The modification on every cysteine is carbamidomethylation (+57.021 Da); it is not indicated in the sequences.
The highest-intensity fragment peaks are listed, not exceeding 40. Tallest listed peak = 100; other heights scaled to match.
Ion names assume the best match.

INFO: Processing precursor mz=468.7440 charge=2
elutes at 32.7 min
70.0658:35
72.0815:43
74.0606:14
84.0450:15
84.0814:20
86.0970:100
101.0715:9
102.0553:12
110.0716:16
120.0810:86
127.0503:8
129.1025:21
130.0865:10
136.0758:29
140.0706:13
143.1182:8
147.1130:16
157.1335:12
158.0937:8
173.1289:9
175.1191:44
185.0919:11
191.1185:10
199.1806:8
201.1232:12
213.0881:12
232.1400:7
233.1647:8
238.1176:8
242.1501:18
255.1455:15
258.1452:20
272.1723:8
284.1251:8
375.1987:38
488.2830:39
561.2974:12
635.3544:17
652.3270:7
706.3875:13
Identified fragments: 74.0606 = immonium T; 84.0450 = immonium E-18; 86.0970 = immonium L/I; 102.0553 = a1; 120.0810 = immonium F; 158.0937 = y1-17; 175.1191 = y1; 213.0881 = b2-18; 284.1251 = b3-18; 375.1987 = y3; 488.2830 = y4; 635.3544 = y5; 706.3875 = y6
Likeliest peptide: ETAFLAER (0.99)
Modified residues: none
Molecular formula: C41H65N11O14
Monoisotopic mass: 935.4712 Da
Precursor mass error: +2.3 ppm
Bond coverage: 5 of 7
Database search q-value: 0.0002
Protein match: Maleylpyruvate isomerase family mycothiol-dependent enzyme (OGH68_08475, A0ABY6I3P4)
Measured neutral mass: 935.473 Da

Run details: This sample is of Streptomyces peucetius subsp. caesius origin. Protein cleavage by trypsin. Spectra from Q Exactive HF, fragmentation method HCD.